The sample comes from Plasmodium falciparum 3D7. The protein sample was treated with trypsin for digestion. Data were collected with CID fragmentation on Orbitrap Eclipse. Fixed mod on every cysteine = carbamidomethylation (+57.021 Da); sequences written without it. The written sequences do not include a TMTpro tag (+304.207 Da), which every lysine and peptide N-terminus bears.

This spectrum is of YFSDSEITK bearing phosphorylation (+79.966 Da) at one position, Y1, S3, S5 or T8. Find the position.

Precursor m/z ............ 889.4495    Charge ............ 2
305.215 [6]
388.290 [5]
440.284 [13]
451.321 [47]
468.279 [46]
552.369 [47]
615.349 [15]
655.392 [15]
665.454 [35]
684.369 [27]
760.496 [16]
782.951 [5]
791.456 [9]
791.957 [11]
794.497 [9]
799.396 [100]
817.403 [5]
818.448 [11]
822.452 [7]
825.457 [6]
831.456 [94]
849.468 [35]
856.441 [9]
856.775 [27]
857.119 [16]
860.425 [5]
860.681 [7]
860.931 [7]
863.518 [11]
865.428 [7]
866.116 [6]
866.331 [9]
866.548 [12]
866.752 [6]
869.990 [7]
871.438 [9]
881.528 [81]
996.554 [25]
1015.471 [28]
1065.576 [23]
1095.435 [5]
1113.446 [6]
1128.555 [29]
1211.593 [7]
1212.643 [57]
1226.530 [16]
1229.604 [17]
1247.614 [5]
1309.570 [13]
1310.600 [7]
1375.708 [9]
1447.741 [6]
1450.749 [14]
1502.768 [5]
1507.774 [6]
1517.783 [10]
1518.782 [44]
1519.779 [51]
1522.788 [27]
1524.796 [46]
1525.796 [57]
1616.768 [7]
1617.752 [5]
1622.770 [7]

b1 at 468.279 and b2 at 615.349 will fit S3 but will not fit Y1. Ion evidence (y5 at 881.528 and y6 at 996.554) fits S3, not S5. Localization to S3 is in line with y2 at 552.369, y3 at 665.454 and y5 at 881.528; localization to T8 is not. The modification sits at S3, so the peptide is YFS[Phospho]DSEITK.

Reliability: 99%
Peak identities:
  305.215 tag ion
  440.284 a1
  451.321 y1
  468.279 b1
  552.369 y2
  615.349 b2
  665.454 y3
  684.369 b3-H3PO4
  794.497 y4
  799.396 b4-H3PO4
  863.518 y5-H2O
  881.528 y5
  996.554 y6
  1015.471 b6-H3PO4
  1065.576 y7-H3PO4
  1095.435 b6-H2O
  1113.446 b6
  1128.555 b7-H3PO4
  1212.643 y8-H3PO4
  1226.530 b7
  1229.604 b8-H3PO4
  1309.570 b8-H2O